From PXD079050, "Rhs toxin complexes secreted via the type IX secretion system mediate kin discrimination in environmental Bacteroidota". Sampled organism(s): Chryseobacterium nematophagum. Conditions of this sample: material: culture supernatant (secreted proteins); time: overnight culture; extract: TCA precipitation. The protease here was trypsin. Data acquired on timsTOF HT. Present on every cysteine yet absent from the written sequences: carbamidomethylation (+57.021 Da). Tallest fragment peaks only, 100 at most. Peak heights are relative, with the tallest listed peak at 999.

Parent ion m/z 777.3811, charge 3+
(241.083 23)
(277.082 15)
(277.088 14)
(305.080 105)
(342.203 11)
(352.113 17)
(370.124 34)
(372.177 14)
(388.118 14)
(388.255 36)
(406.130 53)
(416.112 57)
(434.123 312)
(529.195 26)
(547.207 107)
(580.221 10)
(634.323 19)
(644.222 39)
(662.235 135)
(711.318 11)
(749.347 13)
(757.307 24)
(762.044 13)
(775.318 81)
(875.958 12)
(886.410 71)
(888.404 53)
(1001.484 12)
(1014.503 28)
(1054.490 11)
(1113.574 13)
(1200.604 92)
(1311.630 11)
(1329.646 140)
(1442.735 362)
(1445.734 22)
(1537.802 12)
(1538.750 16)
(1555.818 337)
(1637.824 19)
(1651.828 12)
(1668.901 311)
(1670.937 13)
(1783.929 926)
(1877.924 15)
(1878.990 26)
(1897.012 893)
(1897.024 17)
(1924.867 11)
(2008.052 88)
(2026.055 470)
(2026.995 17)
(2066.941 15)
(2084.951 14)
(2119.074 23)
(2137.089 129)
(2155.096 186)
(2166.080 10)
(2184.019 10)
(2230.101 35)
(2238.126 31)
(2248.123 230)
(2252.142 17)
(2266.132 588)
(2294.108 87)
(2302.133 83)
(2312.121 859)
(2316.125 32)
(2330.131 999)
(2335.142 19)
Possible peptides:
1. (fo)-M(ox)EELDLILESVKHDMDAAVK, 80%
Neutral mass: 2329.121 Da
Fragment ions:
- 388.255: y4
- 634.323: y6
- 749.347: y7
- 886.410: y8
- 1014.503: y9
- 1113.574: y10
- 1200.604: y11
- 1329.646: y12
- 1442.735: y13
- 1555.818: y14
- 1668.901: y15
- 1783.929: y16
- 1897.012: y17
- 2026.055: y18
- 2155.096: y19
- 305.080: b2
- 434.123: b3
- 547.207: b4
- 662.235: b5
- 775.318: b6
- 888.404: b7
- 1001.484: b8
- 2084.951: b18
- 2184.019: b19
- 1311.630: y12-H2O
- 1537.802: y14-H2O
- 1878.990: y17-H2O
- 2008.052: y18-H2O
- 2137.089: y19-H2O
- 241.083: b2-CH4SO
- 370.124: b3-CH4SO
- 416.112: b3-H2O
- 529.195: b4-H2O
- 644.222: b5-H2O
- 711.318: b6-CH4SO
- 757.307: b6-H2O
- 1924.867: b16-H2O
- 2066.941: b18-H2O
- 277.088: a2
- 406.130: a3
- 2330.131: parent
- 342.203: int(LDL)
- 372.177: int(EEL)